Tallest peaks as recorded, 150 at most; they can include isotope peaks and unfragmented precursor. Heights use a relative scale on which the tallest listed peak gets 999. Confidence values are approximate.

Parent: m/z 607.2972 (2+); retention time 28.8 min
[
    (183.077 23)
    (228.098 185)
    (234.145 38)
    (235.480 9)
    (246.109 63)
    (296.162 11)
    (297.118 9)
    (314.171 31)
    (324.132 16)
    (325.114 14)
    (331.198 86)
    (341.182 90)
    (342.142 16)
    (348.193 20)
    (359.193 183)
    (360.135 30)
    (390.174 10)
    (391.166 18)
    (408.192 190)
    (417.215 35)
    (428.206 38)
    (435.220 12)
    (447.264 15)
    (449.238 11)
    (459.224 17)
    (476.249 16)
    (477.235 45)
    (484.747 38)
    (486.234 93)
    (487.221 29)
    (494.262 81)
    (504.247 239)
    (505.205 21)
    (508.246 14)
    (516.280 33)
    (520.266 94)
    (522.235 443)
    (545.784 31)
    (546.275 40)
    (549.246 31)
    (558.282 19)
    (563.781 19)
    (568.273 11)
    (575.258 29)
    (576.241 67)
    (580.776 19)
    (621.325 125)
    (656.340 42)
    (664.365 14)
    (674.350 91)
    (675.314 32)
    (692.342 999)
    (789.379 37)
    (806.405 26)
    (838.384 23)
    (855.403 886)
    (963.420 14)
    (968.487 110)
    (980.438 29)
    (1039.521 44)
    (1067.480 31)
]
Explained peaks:
m/z 234.15: y2+
m/z 408.19: y3+
m/z 522.24: y4+
m/z 692.34: y6+
m/z 855.40: y7+
m/z 428.21: y7++
m/z 968.49: y8+
m/z 484.75: y8++
m/z 1039.52: y9+
m/z 520.27: y9++
m/z 563.78: y10++
m/z 246.11: b3+
m/z 359.19: b4+
m/z 621.33: b6+
m/z 806.41: b8+
m/z 1067.48: b10+
m/z 391.17: y3-NH3+
m/z 505.21: y4-NH3+
m/z 575.26: y5-H2O+
m/z 576.24: y5-NH3+
m/z 675.31: y6-NH3+
m/z 838.38: y7-NH3+
m/z 228.10: b3-H2O+
m/z 341.18: b4-H2O+
m/z 504.25: b5-H2O+
m/z 674.35: b7-H2O+
m/z 789.38: b8-NH3+
m/z 963.42: b9-NH3+
m/z 331.20: a4+
m/z 348.19: int. ALY
m/z 360.14: int. ANC[Propionamide]
m/z 447.26: int. ALYV
Peptide candidates:
#1 SSALYVANC[Propionamide]SK (prob. 90%)
Mods: propionamide on C9 | Molecular formula: C51H84N14O18S | Theoretical neutral mass: 1212.5809 Da | Mass error: -0.8 ppm | Organism: Plasmodium falciparum | Observed mass: 1212.580 Da | Order taken from the database: none

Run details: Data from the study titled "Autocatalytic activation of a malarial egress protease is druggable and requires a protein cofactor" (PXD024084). organism=Plasmodium falciparum 3D7. Schizont lysates were immunoprecipitated with anti-HA magnetic beads, separated by SDS-PAGE, and Coomassie bands were excised and digested in-gel with trypsin. Nano-LC on a C18 EasySpray column, DDA on an Orbitrap Fusion Lumos. Sample conditions: material: schizonts (in human erythrocytes); extract: anti-HA immunoprecipitate, SDS-PAGE gel band; fraction: gel band H. Proteins were subjected to digestion with trypsin. Mass spectrometer: Orbitrap Fusion Lumos. Fragmentation method: CID.